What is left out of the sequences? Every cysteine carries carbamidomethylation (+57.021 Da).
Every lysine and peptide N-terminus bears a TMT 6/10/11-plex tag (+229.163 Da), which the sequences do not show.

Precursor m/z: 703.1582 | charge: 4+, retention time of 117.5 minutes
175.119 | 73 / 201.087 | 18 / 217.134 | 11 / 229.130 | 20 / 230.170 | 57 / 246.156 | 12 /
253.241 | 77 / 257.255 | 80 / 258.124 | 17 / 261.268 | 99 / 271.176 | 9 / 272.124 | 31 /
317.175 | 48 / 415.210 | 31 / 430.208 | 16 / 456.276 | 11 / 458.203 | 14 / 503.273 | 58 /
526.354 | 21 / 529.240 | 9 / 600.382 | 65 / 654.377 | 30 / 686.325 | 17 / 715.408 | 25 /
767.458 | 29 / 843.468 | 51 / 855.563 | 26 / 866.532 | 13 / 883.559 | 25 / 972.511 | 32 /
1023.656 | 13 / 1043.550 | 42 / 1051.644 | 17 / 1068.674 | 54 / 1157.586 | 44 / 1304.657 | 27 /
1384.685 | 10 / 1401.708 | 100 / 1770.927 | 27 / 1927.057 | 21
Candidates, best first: {"SRPTIVPAKPFNAEQDAQILR": "99%"}
Mods: only the fixed ones
Error: +0.7 ppm
Intensity explained: 56%
Taxon: Mytilus galloprovincialis
Neutral mass: 2808.604 Da
Order not fixed by the main ion series: S1-V6, P7-A8, A17-L20
Peaks accounted for:
175.119 | 73 (y_1) / 201.087 | 18 (internal-AE) / 217.134 | 11 (?) / 229.130 | 20 (?) / 230.170 | 57 (cleaved tag) / 246.156 | 12 (?) /
253.241 | 77 (?) / 257.255 | 80 (?) / 258.124 | 17 (?) / 261.268 | 99 (?) / 271.176 | 9 (y_2-17) / 272.124 | 31 (?) /
317.175 | 48 (?) / 415.210 | 31 (?) / 430.208 | 16 (internal-PFNA) / 456.276 | 11 (b_2-17) / 458.203 | 14 (?) / 503.273 | 58 (?) /
526.354 | 21 (internal-PAK) / 529.240 | 9 (?) / 600.382 | 65 (y_5) / 654.377 | 30 (b_4-17) / 686.325 | 17 (?) / 715.408 | 25 (y_6) /
767.458 | 29 (b_5-17) / 843.468 | 51 (y_7) / 855.563 | 26 (a_6) / 866.532 | 13 (b_6-17) / 883.559 | 25 (b_6) / 972.511 | 32 (y_8) /
1023.656 | 13 (a_8) / 1043.550 | 42 (y_9) / 1051.644 | 17 (b_8) / 1068.674 | 54 (?) / 1157.586 | 44 (y_10) / 1304.657 | 27 (y_11) /
1384.685 | 10 (y_12-17) / 1401.708 | 100 (y_12) / 1770.927 | 27 (?) / 1927.057 | 21 (y_15)

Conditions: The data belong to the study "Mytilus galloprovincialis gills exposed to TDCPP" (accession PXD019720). Source species: Mytilus galloprovincialis. Mediterranean mussels were exposed for 7 and 28 days to seawater (control), an acetone solvent control, or 10 µg/L of the flame retardant TDCPP, and their gill proteomes were compared. Gill protein pools from the six treatments were labelled with TMT 6-plex, with one pool per treatment in each of three multiplexed experiments. Each experiment was split into eight high-pH reversed-phase fractions. Conditions of this sample: run type: fraction series; material: gills; mixed conditions: control, solvent control (acetone) and TDCPP 10 µg/L at 7 and 28 days; extract: high pH reversed-phase peptide fraction; fraction: fraction 7. Digested with trypsin. Spectra were acquired on LTQ Orbitrap Elite.